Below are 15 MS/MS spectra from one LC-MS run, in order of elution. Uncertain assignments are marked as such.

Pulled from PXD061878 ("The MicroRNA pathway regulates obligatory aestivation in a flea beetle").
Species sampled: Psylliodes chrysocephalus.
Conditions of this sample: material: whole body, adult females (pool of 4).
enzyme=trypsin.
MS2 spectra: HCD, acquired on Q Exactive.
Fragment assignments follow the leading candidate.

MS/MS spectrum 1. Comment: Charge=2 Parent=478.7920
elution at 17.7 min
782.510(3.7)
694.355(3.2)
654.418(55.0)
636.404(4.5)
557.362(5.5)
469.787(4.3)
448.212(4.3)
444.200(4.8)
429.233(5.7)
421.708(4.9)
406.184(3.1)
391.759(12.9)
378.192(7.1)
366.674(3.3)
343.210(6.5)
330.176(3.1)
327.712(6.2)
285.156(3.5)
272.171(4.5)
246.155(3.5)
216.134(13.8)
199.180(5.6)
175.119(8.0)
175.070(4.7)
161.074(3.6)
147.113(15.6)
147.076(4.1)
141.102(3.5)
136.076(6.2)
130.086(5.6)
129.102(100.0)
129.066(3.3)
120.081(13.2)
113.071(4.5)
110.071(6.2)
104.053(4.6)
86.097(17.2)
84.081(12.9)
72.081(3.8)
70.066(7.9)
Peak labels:
* 147.11 = y1
* 557.36 = y5
* 654.42 = y6
* 327.71 = y6²⁺
* 782.51 = y7
* 391.76 = y7²⁺
* 175.07 = b2
* 129.10 = y1-H2O
* 130.09 = y1-NH3
* 636.40 = y6-H2O
* 285.16 = b3-H2O
* 147.08 = a2
* 469.79 = prec-H2O²⁺
* 70.07 = Imm-P
* 84.08 = Imm-K-NH3
* 86.10 = Imm-L/I
Candidates, best first: {"SSKPPLSLK": "99%"}
PTMs: none
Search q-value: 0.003
Protein: Acyl carrier protein (PSYICH_LOCUS10494, A0A9P0D144)
Residues: 65-73
Order not shown by the fragments: P5-L8

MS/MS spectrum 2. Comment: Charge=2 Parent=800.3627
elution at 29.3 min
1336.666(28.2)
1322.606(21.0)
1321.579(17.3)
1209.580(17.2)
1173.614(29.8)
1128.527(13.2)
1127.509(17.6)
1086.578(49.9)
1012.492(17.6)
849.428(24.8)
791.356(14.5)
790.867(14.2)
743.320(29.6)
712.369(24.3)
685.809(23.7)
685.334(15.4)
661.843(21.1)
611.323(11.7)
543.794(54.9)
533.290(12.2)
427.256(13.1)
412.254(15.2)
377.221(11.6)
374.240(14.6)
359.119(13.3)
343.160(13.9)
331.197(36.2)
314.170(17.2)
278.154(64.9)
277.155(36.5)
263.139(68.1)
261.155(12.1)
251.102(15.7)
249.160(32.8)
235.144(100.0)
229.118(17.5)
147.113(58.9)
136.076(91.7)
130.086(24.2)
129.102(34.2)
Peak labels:
* 147.11 = y1
* 278.15 = y2
* 377.22 = y3
* 611.32 = y5
* 712.37 = y6
* 849.43 = y7
* 1012.49 = y8
* 1127.51 = y9
* 685.81 = y11²⁺
* 743.32 = y12²⁺
* 229.12 = b2
* 343.16 = b3
* 1321.58 = b11
* 129.10 = y1-H2O
* 130.09 = y1-NH3
* 791.36 = prec-NH3²⁺
* 359.12 = internal-DNE
* 136.08 = Imm-Y
Candidates, best first: {"IDNEDYHTSFVMK with an M+1 precursor": "99%"}
PTMs: none
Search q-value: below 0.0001
Protein: non-specific serine/threonine protein kinase (PSYICH_LOCUS4557, A0A9P0CR31)
Residues: 3804-3816
Order not shown by the fragments: S9-F10

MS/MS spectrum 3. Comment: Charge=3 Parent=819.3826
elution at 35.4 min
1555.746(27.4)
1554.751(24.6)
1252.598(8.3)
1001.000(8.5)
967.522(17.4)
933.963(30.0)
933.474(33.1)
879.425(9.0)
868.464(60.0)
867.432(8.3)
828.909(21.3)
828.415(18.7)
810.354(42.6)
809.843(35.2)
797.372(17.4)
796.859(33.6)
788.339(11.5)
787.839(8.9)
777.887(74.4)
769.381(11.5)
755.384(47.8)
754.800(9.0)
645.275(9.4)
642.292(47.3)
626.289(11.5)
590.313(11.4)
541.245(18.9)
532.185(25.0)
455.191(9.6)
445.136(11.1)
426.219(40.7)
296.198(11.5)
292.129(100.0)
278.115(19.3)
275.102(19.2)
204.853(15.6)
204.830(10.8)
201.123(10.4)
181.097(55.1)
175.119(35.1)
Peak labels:
* 175.12 = y1
* 426.22 = y3
* 541.25 = y4
* 642.29 = y5
* 755.38 = y6
* 868.46 = y7
* 967.52 = y8
* 1554.75 = y14
* 777.89 = y14²⁺
* 828.42 = y15²⁺
* 292.13 = b2
* 455.19 = b3
* 769.38 = y14-NH3²⁺
* 275.10 = b2-NH3
* 278.12 = internal-YN
* 1555.75 = y14 13C
Candidates, best first: {"YQYNETTPTGTC(+57.02)AVLITDHNR with an M+2 precursor": "75%", "YQYN(+0.98)ETTPTGTC(+57.02)AVLITDHNR with an M+1 precursor": "25%"}
A deamidated peptide is hard to tell from a heavier isotope of the unmodified one.
Protein: Adenosine kinase (PSYICH_LOCUS13323, A0A9P0GJP3)
Residues: 113-133

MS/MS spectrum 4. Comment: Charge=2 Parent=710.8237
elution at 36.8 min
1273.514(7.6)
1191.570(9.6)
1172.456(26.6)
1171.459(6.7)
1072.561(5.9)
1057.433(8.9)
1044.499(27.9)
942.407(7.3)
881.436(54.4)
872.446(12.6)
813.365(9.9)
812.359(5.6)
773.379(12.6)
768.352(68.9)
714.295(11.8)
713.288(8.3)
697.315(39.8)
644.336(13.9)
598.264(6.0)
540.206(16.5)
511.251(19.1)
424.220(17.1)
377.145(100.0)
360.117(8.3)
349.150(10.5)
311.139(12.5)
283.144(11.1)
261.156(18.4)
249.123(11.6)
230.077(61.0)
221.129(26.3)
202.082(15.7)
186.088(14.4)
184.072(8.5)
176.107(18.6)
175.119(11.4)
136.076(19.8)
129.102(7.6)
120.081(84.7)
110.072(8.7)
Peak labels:
* 261.16 = y3
* 424.22 = y4
* 511.25 = y5
* 697.32 = y7
* 1044.50 = y10
* 1191.57 = y11
* 230.08 = b2
* 377.15 = b3
* 129.10 = y1-H2O
* 360.12 = b3-NH3
* 202.08 = a2
* 349.15 = a3
* 120.08 = Imm-F
* 136.08 = Imm-Y
Candidates, best first: {"NDFFVTGESYGGK": "99%"}
PTMs: none
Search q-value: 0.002
Protein: Carboxypeptidase (PSYICH_LOCUS1623, A0A9P0G8G1)
Residues: 194-206
Order not shown by the fragments: N1-D2, F4-T6, G7-E8, G11-K13

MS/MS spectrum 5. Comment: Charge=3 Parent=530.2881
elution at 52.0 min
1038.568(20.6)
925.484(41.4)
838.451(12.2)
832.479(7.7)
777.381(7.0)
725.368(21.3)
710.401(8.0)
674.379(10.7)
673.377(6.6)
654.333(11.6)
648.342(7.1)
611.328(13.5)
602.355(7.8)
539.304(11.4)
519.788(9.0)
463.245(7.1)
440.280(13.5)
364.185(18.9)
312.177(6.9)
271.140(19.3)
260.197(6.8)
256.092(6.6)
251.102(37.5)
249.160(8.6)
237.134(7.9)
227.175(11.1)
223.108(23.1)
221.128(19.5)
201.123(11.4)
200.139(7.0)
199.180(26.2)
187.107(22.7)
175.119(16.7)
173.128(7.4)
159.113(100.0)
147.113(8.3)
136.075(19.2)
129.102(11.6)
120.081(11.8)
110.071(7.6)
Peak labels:
* 175.12 = y1
* 312.18 = y2
* 539.30 = y4
* 654.33 = y5
* 725.37 = y6
* 838.45 = y7
* 925.48 = y8
* 463.25 = y8²⁺
* 1038.57 = y9
* 519.79 = y9²⁺
* 187.11 = b2
* 159.11 = a2
* 173.13 = internal-IS-CO
* 199.18 = internal-II-CO
* 201.12 = internal-IS
* 223.11 = internal-SY-CO
* 227.18 = internal-II
* 251.10 = internal-SY
* 364.19 = internal-SYI
* 110.07 = Imm-H
* 136.08 = Imm-Y
Candidates, best first: {"SVSYIISLADNIHR with an M+1 precursor": "99%"}
PTMs: none
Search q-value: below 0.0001
Protein: Histone deacetylase domain-containing protein (PSYICH_LOCUS4356, A0A9P0CH54)
Residues: 594-607
Order not shown by the fragments: S1-V2, S3-I5, N11-I12

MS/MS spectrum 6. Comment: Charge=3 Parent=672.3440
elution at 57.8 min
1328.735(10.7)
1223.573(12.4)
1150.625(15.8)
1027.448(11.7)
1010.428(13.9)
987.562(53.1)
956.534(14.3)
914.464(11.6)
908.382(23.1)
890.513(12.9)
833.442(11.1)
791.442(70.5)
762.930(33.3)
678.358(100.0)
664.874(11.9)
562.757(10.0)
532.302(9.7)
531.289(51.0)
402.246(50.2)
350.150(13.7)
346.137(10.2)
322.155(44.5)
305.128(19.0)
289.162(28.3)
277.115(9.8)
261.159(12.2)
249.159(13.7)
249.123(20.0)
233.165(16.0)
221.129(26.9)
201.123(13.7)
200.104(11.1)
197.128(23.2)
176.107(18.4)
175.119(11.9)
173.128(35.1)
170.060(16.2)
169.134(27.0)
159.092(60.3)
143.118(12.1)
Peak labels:
* 175.12 = y1
* 289.16 = y3
* 402.25 = y4
* 531.29 = y5
* 678.36 = y6
* 791.44 = y7
* 890.51 = y8
* 987.56 = y9
* 1150.63 = y10
* 914.46 = y15²⁺
* 350.15 = b2
* 1027.45 = b7
* 562.76 = b8²⁺
* 1223.57 = b9
* 1010.43 = b7-NH3
* 322.16 = a2
* 169.13 = internal-PV-CO
* 197.13 = internal-PV
* 233.17 = internal-IF-CO
* 261.16 = internal-IF
* 159.09 = Imm-W
Candidates, best first: {"WYEQEKYPVIFEIGGR with an M+1 precursor": "99%"}
PTMs: none
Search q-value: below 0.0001
Protein: Apolipoprotein D (PSYICH_LOCUS11303, A0A9P0CYY9)
Residues: 43-58
Order not shown by the fragments: E3-K6

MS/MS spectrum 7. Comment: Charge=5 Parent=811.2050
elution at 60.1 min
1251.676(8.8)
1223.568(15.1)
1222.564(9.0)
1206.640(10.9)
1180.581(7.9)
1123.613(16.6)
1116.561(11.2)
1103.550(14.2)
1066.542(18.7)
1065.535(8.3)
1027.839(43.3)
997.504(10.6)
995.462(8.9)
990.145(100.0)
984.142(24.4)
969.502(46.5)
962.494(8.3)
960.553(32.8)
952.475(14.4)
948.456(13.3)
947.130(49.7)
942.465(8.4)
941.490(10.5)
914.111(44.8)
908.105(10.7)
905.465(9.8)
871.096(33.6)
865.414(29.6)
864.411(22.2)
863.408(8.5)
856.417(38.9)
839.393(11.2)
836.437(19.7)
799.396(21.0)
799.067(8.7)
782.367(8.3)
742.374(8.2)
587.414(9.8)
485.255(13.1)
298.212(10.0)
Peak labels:
* 587.41 = y5
* 1206.64 = y11
* 836.44 = y15²⁺
* 997.50 = y18²⁺
* 1116.56 = y20²⁺
* 799.07 = y21³⁺
* 871.10 = y23³⁺
* 914.11 = y24³⁺
* 947.13 = y25³⁺
* 990.15 = y26³⁺
* 1027.84 = y27³⁺
* 1065.54 = y28³⁺
* 1103.55 = y29³⁺
* 742.37 = b8
* 856.42 = b9
* 969.50 = b10
* 839.39 = b9-NH3
* 952.48 = b10-NH3
* 799.40 = y21³⁺ 13C
Candidates, best first: {"VAVGANTENLIEVESEYTHANHPRPDGFGENDLTLLK with an M+2 precursor": "85%"}
PTMs: none
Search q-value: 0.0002
Protein: Peptidase S1 domain-containing protein (PSYICH_LOCUS1643, A0A9P0CAT5)
Residues: 82-118
Order not shown by the fragments: V1-E8, S15-E16, T18-H19, A20-H22, P23-D26, G27-D32, L33-K37

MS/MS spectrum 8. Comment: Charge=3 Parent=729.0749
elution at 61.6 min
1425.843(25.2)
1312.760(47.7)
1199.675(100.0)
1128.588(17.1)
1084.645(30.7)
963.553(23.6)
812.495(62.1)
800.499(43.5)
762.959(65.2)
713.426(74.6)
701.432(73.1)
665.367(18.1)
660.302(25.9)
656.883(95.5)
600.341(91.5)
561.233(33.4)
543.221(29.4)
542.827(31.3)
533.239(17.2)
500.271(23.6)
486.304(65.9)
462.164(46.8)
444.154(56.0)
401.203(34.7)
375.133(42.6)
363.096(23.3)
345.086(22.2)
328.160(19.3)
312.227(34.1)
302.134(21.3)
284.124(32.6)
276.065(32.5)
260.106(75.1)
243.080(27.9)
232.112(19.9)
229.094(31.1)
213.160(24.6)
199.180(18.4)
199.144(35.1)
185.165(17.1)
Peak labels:
* 486.30 = y4
* 701.43 = y6
* 800.50 = y7
* 1084.65 = y10
* 542.83 = y10²⁺
* 1199.68 = y11
* 600.34 = y11²⁺
* 1312.76 = y12
* 656.88 = y12²⁺
* 1425.84 = y13
* 713.43 = y13²⁺
* 762.96 = y14²⁺
* 812.50 = y15²⁺
* 260.11 = b2
* 375.13 = b3
* 462.16 = b4
* 561.23 = b5
* 660.30 = b6
* 444.15 = b4-H2O
* 543.22 = b5-H2O
* 232.11 = a2
* 533.24 = a5
* 185.17 = internal-VL-CO
* 199.14 = internal-VV
* 213.16 = internal-VL
* 276.07 = internal-C(+57.02)D
* 284.12 = internal-DSV-H2O
* 302.13 = internal-DSV
* 312.23 = internal-VVL
* 345.09 = internal-C(+57.02)DS-H2O
* 363.10 = internal-C(+57.02)DS
* 401.20 = internal-DSVV
Candidates, best first: {"VC(+57.02)DSVVVLLN(+0.98)GNLVSKPLTR with an M+1 precursor": "90%"}
PTMs: carbamidomethylation on C2 and deamidation on N10
Protein: Beta-galactosidase (PSYICH_LOCUS10103, A0A9P0D495)
Residues: 449-468
Order not shown by the fragments: V1-C2, G11-L13, S15-K16, P17-R20

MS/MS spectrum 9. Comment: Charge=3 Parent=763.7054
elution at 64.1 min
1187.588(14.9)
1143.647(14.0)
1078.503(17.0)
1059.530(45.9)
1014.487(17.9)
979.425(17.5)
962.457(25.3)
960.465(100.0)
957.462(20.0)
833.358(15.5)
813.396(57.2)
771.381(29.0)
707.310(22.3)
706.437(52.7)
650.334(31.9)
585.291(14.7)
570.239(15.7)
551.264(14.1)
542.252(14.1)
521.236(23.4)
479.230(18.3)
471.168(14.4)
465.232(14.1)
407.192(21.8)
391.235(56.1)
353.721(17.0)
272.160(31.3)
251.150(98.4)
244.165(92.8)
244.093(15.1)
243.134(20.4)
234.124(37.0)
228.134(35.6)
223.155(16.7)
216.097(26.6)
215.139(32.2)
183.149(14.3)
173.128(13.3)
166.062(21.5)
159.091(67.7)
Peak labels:
* 244.17 = y2
* 391.24 = y3
* 650.33 = y5
* 813.40 = y6
* 960.47 = y7
* 1059.53 = y8
* 1187.59 = y9
* 251.15 = b2
* 771.38 = b8
* 957.46 = b9
* 479.23 = b9²⁺
* 1014.49 = b10
* 551.26 = b11²⁺
* 962.46 = y17-NH3²⁺
* 542.25 = b11-H2O²⁺
* 223.16 = a2
* 216.10 = internal-SQ
* 228.13 = internal-QV
* 407.19 = internal-PPPD
* 471.17 = internal-FYC(+57.02)
* 521.24 = internal-PPPDGG
* 570.24 = internal-VFYC(+57.02)
* 159.09 = Imm-W
Candidates, best first: {"LHPPPDGGWGSQVFYC(+57.02)VFPK with an M+1 precursor": "99%"}
PTMs: carbamidomethylation on C16
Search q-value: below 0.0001
Protein: TAR DNA-binding protein 43 (PSYICH_LOCUS3023, A0A9P0G9W1)
Residues: 62-81
Order not shown by the fragments: L1-H2, P3-G8, C16-V17, P19-K20

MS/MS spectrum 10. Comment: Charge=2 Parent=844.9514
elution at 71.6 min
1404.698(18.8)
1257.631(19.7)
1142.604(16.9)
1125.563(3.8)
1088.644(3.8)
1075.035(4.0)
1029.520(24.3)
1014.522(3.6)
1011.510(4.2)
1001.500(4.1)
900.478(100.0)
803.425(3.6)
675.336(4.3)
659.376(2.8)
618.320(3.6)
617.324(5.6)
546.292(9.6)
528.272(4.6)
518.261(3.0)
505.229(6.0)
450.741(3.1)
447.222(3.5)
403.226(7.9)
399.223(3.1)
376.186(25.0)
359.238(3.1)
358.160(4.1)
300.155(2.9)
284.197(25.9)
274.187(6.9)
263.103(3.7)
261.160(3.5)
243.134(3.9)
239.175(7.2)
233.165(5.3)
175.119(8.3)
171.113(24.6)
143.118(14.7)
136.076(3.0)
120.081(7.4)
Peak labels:
* 175.12 = y1
* 274.19 = y2
* 403.23 = y3
* 518.26 = y4
* 617.32 = y5
* 803.43 = y7
* 900.48 = y8
* 450.74 = y8²⁺
* 1029.52 = y9
* 1142.60 = y10
* 1257.63 = y11
* 1404.70 = y12
* 171.11 = b2
* 284.20 = b3
* 546.29 = b5
* 659.38 = b6
* 1011.51 = y9-H2O
* 143.12 = a2
* 233.17 = internal-IF-CO
* 243.13 = internal-LE
* 261.16 = internal-IF
* 263.10 = internal-FD
* 358.16 = internal-DLE
* 376.19 = internal-IFD
* 505.23 = internal-FDLE
* 120.08 = Imm-F
Candidates, best first: {"AVIFDLEPSVVDEVR with an M+1 precursor": "99%"}
PTMs: none
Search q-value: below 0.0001
Protein: Tubulin alpha chain (PSYICH_LOCUS1692, A0A9P0G739)
Residues: 61-75
Order not shown by the fragments: A1-V2, S9-V10

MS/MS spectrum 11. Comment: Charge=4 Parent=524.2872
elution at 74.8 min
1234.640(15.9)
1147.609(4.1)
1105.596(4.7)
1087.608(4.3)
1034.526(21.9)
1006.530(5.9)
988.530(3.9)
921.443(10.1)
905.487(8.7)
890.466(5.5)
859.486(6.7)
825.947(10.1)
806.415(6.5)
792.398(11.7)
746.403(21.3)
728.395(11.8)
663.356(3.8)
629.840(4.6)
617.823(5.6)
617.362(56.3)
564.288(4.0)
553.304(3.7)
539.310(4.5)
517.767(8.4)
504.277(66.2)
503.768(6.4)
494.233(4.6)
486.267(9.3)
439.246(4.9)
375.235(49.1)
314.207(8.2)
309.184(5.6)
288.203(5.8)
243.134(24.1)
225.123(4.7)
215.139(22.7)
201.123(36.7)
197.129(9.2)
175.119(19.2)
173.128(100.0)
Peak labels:
* 175.12 = y1
* 288.20 = y2
* 375.24 = y3
* 504.28 = y4
* 617.36 = y5
* 309.18 = y5²⁺
* 746.40 = y6
* 859.49 = y7
* 988.53 = y8
* 1087.61 = y9
* 825.95 = y14²⁺
* 890.47 = y15²⁺
* 201.12 = b2
* 314.21 = b3
* 1006.53 = b9
* 503.77 = b9²⁺
* 1105.60 = b10
* 553.30 = b10²⁺
* 1234.64 = b11
* 617.82 = b11²⁺
* 486.27 = y4-H2O
* 728.40 = y6-H2O
* 173.13 = a2
* 215.14 = internal-LE-CO
* 225.12 = internal-LE-H2O
* 243.13 = internal-LE
* 494.23 = internal-HQVE
Candidates, best first: {"SILEANLHQVEIELESIR with an M+1 precursor": "99%"}
PTMs: none
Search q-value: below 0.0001
Protein: Paramyosin (PSYICH_LOCUS13448, A0A9P0GES1)
Residues: 255-272
Order not shown by the fragments: S1-I2, A5-Q9

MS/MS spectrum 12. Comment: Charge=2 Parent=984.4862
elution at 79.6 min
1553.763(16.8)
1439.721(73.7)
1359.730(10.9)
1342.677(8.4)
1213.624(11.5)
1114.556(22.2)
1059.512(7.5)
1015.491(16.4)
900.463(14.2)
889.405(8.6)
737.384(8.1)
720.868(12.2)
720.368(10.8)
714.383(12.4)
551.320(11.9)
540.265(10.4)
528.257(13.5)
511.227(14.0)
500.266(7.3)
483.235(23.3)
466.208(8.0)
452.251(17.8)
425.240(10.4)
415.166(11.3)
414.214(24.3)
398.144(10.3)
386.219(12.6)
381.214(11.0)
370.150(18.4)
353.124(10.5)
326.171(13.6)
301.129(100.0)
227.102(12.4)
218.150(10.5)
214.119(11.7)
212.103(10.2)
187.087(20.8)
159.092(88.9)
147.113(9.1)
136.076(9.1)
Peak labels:
* 147.11 = y1
* 218.15 = y2
* 381.21 = y3
* 452.25 = y4
* 551.32 = y5
* 714.38 = y6
* 900.46 = y7
* 1015.49 = y8
* 1114.56 = y9
* 1213.62 = y10
* 1342.68 = y11
* 1439.72 = y12
* 720.37 = y12²⁺
* 1553.76 = y13
* 301.13 = b3
* 414.21 = b4
* 528.26 = b5
* 511.23 = b5-NH3
* 386.22 = a4
* 500.27 = a5
* 212.10 = internal-NP
* 227.10 = internal-PE
* 326.17 = internal-PEV
* 425.24 = internal-PEVV
* 540.27 = internal-PEVVD
* 136.08 = Imm-Y
* 159.09 = Imm-W
* 720.87 = y12²⁺ 13C
Candidates, best first: {"GGWLNPEVVDWYVAYAK with an M+1 precursor": "99%"}
PTMs: none
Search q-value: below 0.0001
Order not shown by the fragments: G1-W3

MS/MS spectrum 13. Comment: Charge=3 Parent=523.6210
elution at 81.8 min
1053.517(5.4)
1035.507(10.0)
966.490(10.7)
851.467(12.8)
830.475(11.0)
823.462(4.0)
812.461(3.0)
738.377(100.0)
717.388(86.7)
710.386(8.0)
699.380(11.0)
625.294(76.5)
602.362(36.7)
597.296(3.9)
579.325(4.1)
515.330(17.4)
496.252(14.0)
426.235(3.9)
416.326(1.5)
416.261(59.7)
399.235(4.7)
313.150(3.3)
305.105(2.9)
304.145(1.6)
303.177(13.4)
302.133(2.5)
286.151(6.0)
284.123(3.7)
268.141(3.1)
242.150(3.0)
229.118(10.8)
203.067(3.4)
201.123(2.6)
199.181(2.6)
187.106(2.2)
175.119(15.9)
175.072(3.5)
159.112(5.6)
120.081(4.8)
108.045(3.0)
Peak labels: no assignments
Candidates, best first: unidentified

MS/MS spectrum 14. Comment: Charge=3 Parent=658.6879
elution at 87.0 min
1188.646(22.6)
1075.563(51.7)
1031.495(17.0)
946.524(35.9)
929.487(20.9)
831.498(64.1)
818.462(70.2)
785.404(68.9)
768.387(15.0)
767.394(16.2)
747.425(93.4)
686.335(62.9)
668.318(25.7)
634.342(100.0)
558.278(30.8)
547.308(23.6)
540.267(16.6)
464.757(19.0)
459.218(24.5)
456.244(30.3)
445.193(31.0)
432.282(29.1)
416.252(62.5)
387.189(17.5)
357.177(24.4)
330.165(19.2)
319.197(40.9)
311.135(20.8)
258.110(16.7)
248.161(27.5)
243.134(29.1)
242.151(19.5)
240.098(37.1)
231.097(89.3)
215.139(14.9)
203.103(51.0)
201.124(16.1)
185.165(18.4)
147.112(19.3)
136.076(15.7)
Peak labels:
* 147.11 = y1
* 248.16 = y2
* 319.20 = y3
* 432.28 = y4
* 547.31 = y5
* 634.34 = y6
* 747.43 = y7
* 818.46 = y8
* 946.52 = y9
* 1075.56 = y10
* 1188.65 = y11
* 231.10 = b2
* 330.17 = b3
* 445.19 = b4
* 558.28 = b5
* 686.34 = b6
* 785.40 = b7
* 929.49 = y9-NH3
* 464.76 = y9-H2O²⁺
* 540.27 = b5-H2O
* 767.39 = b7-H2O
* 203.10 = a2
* 201.12 = internal-LS
* 215.14 = internal-IE-CO
* 240.10 = internal-EQ-H2O
* 242.15 = internal-LQ
* 243.13 = internal-IE
* 258.11 = internal-EQ
* 357.18 = internal-DLQ
* 387.19 = internal-ALSD
* 456.24 = internal-VDLQ
Candidates, best first: {"TEVDLQVIEQALSDIATK with an M+1 precursor": "99%"}
PTMs: none
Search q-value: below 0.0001
Protein: KASH domain-containing protein (PSYICH_LOCUS12718, A0A9P0D983)
Residues: 6079-6096
Order not shown by the fragments: T1-E2

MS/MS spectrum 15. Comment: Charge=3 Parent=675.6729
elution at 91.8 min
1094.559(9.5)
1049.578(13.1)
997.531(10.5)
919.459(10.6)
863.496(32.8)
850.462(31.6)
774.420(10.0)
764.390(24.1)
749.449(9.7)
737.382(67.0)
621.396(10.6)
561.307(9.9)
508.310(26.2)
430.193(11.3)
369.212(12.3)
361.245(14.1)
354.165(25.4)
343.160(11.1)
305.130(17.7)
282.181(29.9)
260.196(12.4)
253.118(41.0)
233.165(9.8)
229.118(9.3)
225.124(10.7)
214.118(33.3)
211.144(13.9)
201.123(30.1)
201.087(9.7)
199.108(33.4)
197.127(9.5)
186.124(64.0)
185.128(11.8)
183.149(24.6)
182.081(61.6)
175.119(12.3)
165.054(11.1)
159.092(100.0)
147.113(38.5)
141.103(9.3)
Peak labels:
* 147.11 = y1
* 260.20 = y2
* 361.25 = y3
* 508.31 = y4
* 621.40 = y5
* 749.45 = y6
* 863.50 = y7
* 1049.58 = y8
* 214.12 = b2
* 343.16 = b3
* 430.19 = b4
* 186.12 = a2
* 201.12 = internal-VE-CO
* 229.12 = internal-VE
* 159.09 = Imm-W
Candidates, best first: {"NVESMWDIWNQIFTIK with an M+1 precursor": "99%"}
PTMs: none
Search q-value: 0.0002
Protein: Presequence protease, mitochondrial (PSYICH_LOCUS6277, A0A9P0CNM9)
Residues: 678-693
Order not shown by the fragments: N1-V2, M5-I8